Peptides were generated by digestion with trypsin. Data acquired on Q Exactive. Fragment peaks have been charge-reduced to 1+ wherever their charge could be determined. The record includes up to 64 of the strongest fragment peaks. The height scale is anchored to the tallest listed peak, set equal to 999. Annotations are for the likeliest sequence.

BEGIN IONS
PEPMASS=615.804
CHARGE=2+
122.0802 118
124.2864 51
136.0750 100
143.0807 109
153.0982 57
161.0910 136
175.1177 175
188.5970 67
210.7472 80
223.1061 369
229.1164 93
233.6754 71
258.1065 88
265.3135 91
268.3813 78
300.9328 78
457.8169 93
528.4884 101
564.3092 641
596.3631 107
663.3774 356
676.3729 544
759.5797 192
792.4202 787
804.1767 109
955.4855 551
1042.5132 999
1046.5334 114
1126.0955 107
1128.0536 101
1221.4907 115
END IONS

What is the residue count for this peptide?
Number of residues: 10.

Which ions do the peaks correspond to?
- 175.1177: y1
- 564.3092: y4
- 663.3774: y5
- 792.4202: y6
- 955.4855: y7
- 1042.5132: y8
- 258.1065: b3-H2O
- 161.0910: a2
- 229.1164: int EV
- 136.0750: immonium Y

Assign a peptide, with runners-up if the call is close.
1. STSYEVLFER: 0.99